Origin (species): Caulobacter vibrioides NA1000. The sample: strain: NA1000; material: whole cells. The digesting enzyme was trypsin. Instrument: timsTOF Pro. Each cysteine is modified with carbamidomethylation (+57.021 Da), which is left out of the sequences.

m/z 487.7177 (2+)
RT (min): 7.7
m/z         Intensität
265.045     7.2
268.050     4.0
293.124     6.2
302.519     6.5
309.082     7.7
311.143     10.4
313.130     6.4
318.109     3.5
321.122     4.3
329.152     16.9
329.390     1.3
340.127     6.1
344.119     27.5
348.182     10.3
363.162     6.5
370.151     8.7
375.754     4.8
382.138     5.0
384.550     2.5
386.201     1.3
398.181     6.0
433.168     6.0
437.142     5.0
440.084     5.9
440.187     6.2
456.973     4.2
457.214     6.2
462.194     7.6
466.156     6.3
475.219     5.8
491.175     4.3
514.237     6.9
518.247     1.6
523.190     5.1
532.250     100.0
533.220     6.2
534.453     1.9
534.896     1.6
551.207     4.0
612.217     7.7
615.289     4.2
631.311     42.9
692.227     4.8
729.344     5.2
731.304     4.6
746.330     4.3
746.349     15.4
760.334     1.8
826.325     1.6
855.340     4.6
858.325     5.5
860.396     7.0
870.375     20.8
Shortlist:
#1 NNDVGENGR (0.99)
Elemental formula: C36H59N15O17; Precursor error: -0.5 ppm; Explained intensity: 51%; Bond coverage: 5 of 8; From protein: Glucose-6-phosphate 1-dehydrogenase (zwf, A0A0H3C940); Organism: Caulobacter vibrioides; Measured neutral mass: 973.421 Da; Order not fixed by the main ion series: E6-R9
Matched peaks: y3-NH3 = 329.152; b3 = 344.119; y4-H2O = 457.214; y4 = 475.219; y5-H2O = 514.237; y5 = 532.250; b6-NH3 = 612.217; y6 = 631.311; y7 = 746.349; y8 = 860.396